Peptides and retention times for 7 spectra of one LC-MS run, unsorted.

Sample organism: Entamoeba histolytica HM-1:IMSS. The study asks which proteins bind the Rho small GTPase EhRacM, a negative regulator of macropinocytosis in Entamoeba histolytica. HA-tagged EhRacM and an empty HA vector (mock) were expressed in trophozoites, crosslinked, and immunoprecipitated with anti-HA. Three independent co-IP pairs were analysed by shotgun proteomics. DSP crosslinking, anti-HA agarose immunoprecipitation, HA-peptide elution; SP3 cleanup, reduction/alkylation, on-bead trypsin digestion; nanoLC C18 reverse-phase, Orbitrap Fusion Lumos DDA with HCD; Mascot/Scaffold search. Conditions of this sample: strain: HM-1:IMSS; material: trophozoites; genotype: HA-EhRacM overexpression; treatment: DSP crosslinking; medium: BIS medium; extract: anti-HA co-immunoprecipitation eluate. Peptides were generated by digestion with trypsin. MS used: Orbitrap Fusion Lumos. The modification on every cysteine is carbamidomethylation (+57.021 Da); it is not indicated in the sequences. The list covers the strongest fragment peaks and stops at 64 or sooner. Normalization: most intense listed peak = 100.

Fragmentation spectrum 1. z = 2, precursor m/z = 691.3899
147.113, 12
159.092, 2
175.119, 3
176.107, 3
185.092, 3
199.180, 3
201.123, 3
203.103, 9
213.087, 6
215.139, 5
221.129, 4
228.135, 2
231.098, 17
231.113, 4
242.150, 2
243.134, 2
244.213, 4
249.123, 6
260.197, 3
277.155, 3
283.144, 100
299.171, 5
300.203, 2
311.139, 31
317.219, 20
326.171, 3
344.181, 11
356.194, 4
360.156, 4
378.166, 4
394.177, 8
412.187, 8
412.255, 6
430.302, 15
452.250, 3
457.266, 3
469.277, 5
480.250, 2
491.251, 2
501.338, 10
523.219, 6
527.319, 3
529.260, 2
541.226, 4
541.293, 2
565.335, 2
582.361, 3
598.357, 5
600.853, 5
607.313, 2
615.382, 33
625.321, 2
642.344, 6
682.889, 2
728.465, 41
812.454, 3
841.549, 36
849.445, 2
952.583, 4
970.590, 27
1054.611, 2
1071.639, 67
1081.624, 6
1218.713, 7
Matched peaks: 147.113 is y1 | 203.103 is int(TE-28) | 213.087 is int(TE-18) | 215.139 is int(EL-28) | 221.129 is int(FT-28) | 228.135 is int(IN) | 231.098 is int(TE) | 231.113 is int(FT-18) | 242.150 is int(ALG) | 243.134 is int(EL) | 249.123 is int(FT) | 260.197 is y2 | 283.144 is a2 | 299.171 is int(INA) | 311.139 is b2 | 317.219 is y3 | 326.171 is int(TEL-18) | 344.181 is int(TEL) | 356.194 is int(NALG) | 360.156 is int(FTE-18) | 378.166 is int(FTE) | 394.177 is b3-18 | 412.187 is b3 | 412.255 is int(LINA) | 430.302 is y4 | 457.266 is int(TELI) | 491.251 is int(FTEL) | 501.338 is y5 | 523.219 is b4-18 | 527.319 is y10-18^2 | 541.226 is b4 | 598.357 is y6-17 | 600.853 is y11-18^2 | 615.382 is y6 | 728.465 is y7 | 841.549 is y8 | 952.583 is y9-18 | 970.590 is y9 | 1054.611 is y10-17 | 1071.639 is y10 | 1218.713 is y11
Candidates, best first:
  YFTELINALGLK [99%]
tR = 85.7 min

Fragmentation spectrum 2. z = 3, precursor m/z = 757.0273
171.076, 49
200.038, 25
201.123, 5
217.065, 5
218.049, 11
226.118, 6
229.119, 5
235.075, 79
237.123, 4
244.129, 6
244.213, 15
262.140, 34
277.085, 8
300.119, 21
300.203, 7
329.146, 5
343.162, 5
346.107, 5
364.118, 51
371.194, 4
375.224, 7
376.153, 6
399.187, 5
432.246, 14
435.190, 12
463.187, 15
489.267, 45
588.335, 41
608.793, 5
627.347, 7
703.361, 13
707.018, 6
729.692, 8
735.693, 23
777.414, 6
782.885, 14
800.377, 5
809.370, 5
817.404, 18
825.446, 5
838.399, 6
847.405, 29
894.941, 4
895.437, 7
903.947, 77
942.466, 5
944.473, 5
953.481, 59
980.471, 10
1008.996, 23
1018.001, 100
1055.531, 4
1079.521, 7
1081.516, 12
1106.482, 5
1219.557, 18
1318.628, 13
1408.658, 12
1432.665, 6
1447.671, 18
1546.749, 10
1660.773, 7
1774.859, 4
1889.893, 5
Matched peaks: 171.076 is b2-64 | 201.123 is int(EV-28) | 217.065 is b2-18 | 229.119 is int(EV) | 235.075 is b2 | 244.129 is y2-18 | 262.140 is y2 | 277.085 is int(M[+15.9949]E) | 300.119 is b3-64 | 329.146 is int(NDV) | 343.162 is int(GGLD) | 346.107 is b3-18 | 364.118 is b3 | 375.224 is y3 | 376.153 is int(M[+15.9949]EV) | 399.187 is b4-64 | 432.246 is y4 | 435.190 is a4 | 463.187 is b4 | 489.267 is y5 | 588.335 is y6 | 703.361 is y7 | 735.693 is precursor-64^3 | 782.885 is y14^2 | 800.377 is y8-17 | 817.404 is y8 | 838.399 is y15-18^2 | 847.405 is y15^2 | 894.941 is y16-18^2 | 895.437 is y16-17^2 | 903.947 is y16^2 | 944.473 is y17-18^2 | 953.481 is y17^2 | 980.471 is y9 | 1008.996 is y18-18^2 | 1018.001 is y18^2 | 1081.516 is y10 | 1408.658 is y13 | 1546.749 is y14-18
Candidates, best first:
  SM[+15.9949]EVIERPTETYNDVGGLDK [99%]
tR = 51.1 min

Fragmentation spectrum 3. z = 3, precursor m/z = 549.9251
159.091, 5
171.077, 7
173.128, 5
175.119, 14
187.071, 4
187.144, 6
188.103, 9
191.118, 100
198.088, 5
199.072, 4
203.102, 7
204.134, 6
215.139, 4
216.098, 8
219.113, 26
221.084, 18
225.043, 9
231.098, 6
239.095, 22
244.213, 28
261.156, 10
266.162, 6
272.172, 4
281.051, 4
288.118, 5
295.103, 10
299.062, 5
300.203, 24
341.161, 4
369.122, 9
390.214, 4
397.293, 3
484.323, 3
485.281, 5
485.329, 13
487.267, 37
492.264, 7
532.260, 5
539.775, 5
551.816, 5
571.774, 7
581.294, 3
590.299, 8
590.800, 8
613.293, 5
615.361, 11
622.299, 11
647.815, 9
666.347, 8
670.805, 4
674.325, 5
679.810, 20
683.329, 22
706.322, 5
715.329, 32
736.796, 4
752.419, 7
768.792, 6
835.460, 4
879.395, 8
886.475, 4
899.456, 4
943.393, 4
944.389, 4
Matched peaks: 159.091 is W immonium | 187.071 is int(AD) | 188.103 is int(TN-28) | 191.118 is a2 | 198.088 is int(TN-18) | 216.098 is int(TN) | 219.113 is b2 | 266.162 is int(HK) | 288.118 is int(ADT) | 341.161 is int(PGW) | 390.214 is y3 | 487.267 is y4 | 539.775 is y9-64^2 | 571.774 is y9^2 | 590.299 is y10-64^2 | 590.800 is y10-64^2 iso1 | 613.293 is y10-18^2 | 615.361 is y5 | 622.299 is y10^2 | 647.815 is y11-64^2 | 670.805 is y11-18^2 | 679.810 is y11^2 | 683.329 is y12-64^2 | 706.322 is y12-18^2 | 715.329 is y12^2 | 752.419 is y6 | 835.460 is y7-64 | 899.456 is y7
Candidates, best first:
  AFADTNEM[+15.9949]HKPGWK [99%]
tR = 32.3 min

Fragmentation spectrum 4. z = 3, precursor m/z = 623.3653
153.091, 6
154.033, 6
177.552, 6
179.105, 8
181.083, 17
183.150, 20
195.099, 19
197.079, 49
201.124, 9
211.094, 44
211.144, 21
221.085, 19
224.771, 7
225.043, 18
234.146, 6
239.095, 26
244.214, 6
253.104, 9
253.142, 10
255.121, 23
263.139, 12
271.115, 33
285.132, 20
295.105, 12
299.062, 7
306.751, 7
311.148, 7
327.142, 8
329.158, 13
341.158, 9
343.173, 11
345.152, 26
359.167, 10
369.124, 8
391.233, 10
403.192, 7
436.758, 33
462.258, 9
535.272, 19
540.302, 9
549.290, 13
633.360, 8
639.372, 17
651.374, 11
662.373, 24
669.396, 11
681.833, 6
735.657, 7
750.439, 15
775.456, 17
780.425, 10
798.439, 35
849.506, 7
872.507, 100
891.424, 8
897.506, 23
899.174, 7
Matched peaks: 234.146 is y2 | 436.758 is y8^2 | 462.258 is y4 | 540.302 is int(PLLSE) | 549.290 is y5 | 639.372 is int(PLLSEV) | 651.374 is int(PPLTLE) | 662.373 is y6 | 669.396 is b6 | 775.456 is y7 | 780.425 is b7-18 | 798.439 is b7 | 872.507 is y8 | 897.506 is b8
Candidates, best first:
  FPPLTLEVVPLLSEVSK [99%]
tR = 90.9 min

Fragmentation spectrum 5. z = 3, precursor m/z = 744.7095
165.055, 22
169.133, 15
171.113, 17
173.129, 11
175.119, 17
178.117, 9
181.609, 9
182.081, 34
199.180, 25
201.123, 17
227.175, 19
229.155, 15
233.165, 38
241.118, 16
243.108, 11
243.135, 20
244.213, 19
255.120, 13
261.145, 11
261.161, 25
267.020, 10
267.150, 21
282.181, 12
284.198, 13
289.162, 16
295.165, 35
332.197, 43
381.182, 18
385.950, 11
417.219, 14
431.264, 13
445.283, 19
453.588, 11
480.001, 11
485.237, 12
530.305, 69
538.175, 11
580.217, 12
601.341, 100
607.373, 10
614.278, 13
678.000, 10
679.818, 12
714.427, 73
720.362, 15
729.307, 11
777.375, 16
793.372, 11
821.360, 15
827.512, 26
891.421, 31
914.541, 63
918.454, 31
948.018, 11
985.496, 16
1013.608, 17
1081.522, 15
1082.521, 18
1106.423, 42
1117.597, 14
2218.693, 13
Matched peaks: 175.119 is y1 | 243.135 is b2 | 289.162 is y2 | 417.219 is y3 | 485.237 is b4 | 530.305 is y4 | 601.341 is y5 | 614.278 is b5 | 714.427 is y6 | 729.307 is b6 | 827.512 is y7 | 914.541 is y8 | 1013.608 is y9 | 1106.423 is b9
Candidates, best first:
  LENQEDFDDLVSLIALQNR [99%]
Looks chimeric with: AVANETGVFLILINGPEIM[+15.9949]SK, 3+, precursor 744.74. Ions: 171.113 is b2 | 381.182 is y3 | 720.362 is y6 | 891.421 is y8 | 1117.597 is y10
tR = 87.5 min

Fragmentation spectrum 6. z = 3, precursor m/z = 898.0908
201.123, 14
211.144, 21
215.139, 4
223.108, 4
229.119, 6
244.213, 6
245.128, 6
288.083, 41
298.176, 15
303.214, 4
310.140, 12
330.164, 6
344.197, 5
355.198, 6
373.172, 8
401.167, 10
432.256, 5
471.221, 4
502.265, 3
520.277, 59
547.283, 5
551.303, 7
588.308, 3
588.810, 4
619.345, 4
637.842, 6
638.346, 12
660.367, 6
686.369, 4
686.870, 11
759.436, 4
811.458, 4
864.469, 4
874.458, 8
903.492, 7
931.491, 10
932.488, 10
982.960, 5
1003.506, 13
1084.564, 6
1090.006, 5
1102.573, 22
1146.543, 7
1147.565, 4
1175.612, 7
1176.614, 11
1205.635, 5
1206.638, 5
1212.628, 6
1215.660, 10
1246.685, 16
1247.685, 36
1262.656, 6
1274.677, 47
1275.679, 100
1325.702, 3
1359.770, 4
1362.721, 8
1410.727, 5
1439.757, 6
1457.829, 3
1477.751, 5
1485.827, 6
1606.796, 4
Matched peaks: 288.083 is b3 | 303.214 is y2 | 373.172 is a4 | 401.167 is b4 | 432.256 is y3 | 547.283 is y4 | 660.367 is y5 | 759.436 is y6 | 874.458 is y7 | 982.960 is y16^2 | 1003.506 is y8 | 1084.564 is y9-18 | 1090.006 is y18^2 | 1102.573 is y9 | 1146.543 is y19^2 | 1215.660 is y10 | 1362.721 is y11 | 1477.751 is y12 | 1606.796 is y13
Candidates, best first:
  DGDIIDVNDEEDFIVEDVIDEKR [99%]
tR = 84.2 min

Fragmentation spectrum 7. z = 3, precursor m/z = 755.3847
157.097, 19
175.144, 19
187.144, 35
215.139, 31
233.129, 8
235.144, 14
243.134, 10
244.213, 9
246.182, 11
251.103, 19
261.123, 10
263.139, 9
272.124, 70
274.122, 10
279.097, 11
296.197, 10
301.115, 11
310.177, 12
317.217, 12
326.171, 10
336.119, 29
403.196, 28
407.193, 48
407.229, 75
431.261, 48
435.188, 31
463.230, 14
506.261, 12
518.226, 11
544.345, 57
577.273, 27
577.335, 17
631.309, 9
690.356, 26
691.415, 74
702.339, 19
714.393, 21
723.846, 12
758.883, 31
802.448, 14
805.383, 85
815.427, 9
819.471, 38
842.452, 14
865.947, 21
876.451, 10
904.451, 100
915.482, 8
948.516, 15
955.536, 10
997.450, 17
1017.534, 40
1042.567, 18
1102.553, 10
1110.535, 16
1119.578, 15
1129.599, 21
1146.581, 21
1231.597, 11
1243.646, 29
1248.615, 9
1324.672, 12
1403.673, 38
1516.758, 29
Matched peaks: 157.097 is b2 | 272.124 is b3 | 310.177 is y2 | 336.119 is int(GDY) | 407.193 is a4 | 407.229 is y3 | 435.188 is b4 | 577.335 is y5 | 702.339 is y12^2 | 714.393 is y6 | 758.883 is y13^2 | 815.427 is y14^2 | 842.452 is y7 | 865.947 is y15^2 | 915.482 is y16^2 | 955.536 is y8 | 1042.567 is y9 | 1129.599 is y10 | 1243.646 is y11 | 1403.673 is y12 | 1516.758 is y13
Candidates, best first:
  VGDYVTILCNSSIQHGLPYK [99%]
tR = 69.3 min